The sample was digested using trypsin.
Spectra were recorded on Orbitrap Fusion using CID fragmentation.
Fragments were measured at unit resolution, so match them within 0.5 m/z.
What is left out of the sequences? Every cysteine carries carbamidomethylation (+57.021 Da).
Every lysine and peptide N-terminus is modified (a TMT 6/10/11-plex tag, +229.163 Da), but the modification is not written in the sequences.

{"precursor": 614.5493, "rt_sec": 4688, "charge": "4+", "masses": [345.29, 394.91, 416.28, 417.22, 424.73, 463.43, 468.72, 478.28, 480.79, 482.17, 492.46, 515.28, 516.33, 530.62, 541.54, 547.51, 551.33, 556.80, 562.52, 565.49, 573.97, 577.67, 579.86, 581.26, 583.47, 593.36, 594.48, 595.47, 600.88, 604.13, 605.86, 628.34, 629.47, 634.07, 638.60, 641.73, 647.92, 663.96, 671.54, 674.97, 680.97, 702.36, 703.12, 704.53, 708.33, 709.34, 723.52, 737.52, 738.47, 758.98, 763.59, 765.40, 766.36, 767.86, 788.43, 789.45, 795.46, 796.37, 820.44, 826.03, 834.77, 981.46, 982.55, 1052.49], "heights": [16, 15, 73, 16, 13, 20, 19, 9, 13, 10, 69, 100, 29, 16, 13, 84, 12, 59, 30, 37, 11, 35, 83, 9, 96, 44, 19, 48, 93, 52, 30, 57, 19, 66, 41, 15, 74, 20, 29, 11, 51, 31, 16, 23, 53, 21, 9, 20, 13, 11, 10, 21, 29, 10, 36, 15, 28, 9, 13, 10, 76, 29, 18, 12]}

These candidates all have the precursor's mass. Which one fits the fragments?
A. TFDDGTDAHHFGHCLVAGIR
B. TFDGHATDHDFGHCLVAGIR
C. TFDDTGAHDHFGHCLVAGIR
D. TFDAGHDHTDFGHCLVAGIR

Result: A, TFDDGTDAHHFGHCLVAGIR.

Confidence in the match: 99%
Annotated peaks: 345.29 y3, 394.91 y7^2, 416.28 y4, 417.22 y4 iso1, 463.43 y8^2, 478.28 b2, 515.28 y5, 516.33 y5 iso1, 565.49 y10^2, 583.47 y16^3, 593.36 b3, 594.48 b3 iso1, 595.47 b9^2, 628.34 y6, 629.47 y6 iso1, 634.07 y11^2, 647.92 b15^3, 663.96 b10^2, 680.97 b16^3, 702.36 y12^2, 708.33 b4, 709.34 b4 iso1, 737.52 b11^2, 765.40 b5, 788.43 y7, 789.45 y7 iso1, 795.46 y14^2, 834.77 b13^2, 981.46 b7, 982.55 y9, 1052.49 b8